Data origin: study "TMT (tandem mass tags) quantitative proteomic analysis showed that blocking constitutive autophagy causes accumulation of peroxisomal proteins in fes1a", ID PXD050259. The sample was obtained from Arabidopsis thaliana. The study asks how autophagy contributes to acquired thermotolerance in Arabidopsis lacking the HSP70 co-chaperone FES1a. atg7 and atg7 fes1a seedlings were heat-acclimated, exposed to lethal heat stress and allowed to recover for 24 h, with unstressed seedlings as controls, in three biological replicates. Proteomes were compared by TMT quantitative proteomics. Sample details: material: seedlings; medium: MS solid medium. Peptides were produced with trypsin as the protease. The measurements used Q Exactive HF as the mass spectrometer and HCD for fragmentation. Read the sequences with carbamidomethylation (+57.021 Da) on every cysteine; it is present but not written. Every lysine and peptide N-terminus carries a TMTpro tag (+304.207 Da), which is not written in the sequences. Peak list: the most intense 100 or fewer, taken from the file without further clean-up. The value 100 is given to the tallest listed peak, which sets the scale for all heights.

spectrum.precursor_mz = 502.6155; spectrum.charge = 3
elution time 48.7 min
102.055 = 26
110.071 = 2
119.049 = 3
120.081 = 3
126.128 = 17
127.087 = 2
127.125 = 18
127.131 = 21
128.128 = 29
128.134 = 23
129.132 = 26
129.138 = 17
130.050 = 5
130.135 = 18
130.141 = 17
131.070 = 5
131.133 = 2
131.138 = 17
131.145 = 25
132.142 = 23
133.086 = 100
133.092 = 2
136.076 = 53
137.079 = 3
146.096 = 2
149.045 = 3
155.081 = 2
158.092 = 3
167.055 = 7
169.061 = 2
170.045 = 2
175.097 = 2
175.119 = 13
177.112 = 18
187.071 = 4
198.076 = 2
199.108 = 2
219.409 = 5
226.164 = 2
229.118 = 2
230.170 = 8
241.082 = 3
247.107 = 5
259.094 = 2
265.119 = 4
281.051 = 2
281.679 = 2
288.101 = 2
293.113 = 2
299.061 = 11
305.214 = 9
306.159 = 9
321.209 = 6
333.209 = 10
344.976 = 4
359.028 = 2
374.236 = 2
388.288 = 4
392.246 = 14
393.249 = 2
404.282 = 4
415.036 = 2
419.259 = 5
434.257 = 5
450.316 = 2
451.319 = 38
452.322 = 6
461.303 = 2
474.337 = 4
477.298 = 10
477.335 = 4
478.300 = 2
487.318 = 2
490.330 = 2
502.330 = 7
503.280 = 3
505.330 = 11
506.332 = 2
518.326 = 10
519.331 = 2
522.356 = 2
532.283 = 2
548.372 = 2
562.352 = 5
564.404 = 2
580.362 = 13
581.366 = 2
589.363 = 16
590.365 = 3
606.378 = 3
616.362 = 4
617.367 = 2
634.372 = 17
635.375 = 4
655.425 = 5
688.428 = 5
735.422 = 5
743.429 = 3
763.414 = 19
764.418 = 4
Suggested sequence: SIEEYEK
Confidence: 95%
Mods: only the fixed ones
Monoisotopic mass: 1504.8270 Da
Error: -1.6 ppm
Cleavages seen: 6 of 6
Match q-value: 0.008
Observed mass: 1504.825 Da
Order not shown by the fragments: none
Identified fragments: 102.055 -> imm(E), 126.128 -> tag reporter, 127.125 -> tag reporter, 127.131 -> tag reporter, 128.128 -> tag reporter, 128.134 -> tag reporter, 129.132 -> tag reporter, 129.138 -> tag reporter, 130.135 -> tag reporter, 130.141 -> tag reporter, 131.133 -> tag reporter, 131.138 -> tag reporter, 131.145 -> tag reporter, 132.142 -> tag reporter, 136.076 -> imm(Y), 137.079 -> imm(Y) 13C, 226.164 -> y1++, 281.679 -> y2-H2O++, 305.214 -> cleaved tag, 392.246 -> b1, 393.249 -> b1 13C, 451.319 -> y1, 452.322 -> y1 13C, 477.335 -> a2, 487.318 -> b2-H2O, 505.330 -> b2, 506.332 -> b2 13C, 562.352 -> y2-H2O, 580.362 -> y2, 581.366 -> y2 13C, 606.378 -> a3, 616.362 -> b3-H2O, 617.367 -> b3-H2O 13C, 634.372 -> b3, 635.375 -> b3 13C, 735.422 -> a4, 743.429 -> y3, 763.414 -> b4, 764.418 -> b4 13C